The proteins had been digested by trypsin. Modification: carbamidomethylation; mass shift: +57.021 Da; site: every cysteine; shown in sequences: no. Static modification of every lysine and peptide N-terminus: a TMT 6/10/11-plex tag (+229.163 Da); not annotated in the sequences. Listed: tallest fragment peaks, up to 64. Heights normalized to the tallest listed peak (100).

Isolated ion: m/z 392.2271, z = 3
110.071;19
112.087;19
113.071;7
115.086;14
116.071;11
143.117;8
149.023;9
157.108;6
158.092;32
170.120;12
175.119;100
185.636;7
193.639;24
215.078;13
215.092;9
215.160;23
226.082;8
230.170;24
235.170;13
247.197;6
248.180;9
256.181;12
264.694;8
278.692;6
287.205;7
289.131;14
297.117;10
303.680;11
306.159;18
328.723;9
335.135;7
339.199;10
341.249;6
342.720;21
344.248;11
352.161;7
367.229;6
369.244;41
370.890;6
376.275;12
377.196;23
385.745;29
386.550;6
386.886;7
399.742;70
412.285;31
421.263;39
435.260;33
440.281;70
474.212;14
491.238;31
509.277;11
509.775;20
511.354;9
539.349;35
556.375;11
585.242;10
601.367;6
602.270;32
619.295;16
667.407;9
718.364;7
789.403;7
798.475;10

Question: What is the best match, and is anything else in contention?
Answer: RAVQNAMR (near certain)

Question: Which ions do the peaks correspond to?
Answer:
112.087	Imm-R-17
157.108	y1-18
158.092	y1-17
175.119	y1
193.639	b1^2
230.170	cleaved tag
278.692	b3^2
289.131	y2-17
306.159	y2
342.720	b4^2
377.196	y3
386.550	parent-17^3
386.886	parent-17^3 M+1
399.742	b5^2
435.260	b6^2
440.281	b2-17
474.212	y4-17
491.238	y4
539.349	b3-17
556.375	b3
602.270	y5-17
619.295	y5
667.407	b4-17
718.364	y6
789.403	y7
798.475	b5

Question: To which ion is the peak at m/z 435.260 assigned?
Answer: The identity of the m/z 435.260 peak is b6^2: the first 6 residues (RAVQNA), charge 2+.

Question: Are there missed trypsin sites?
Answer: The chain stayed uncut after R1, which makes 1.

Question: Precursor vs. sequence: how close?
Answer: The theoretical value, m/z 392.2274, yields a relative error of -0.7 ppm.

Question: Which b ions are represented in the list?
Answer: b1, b3, b4, b5 and b6.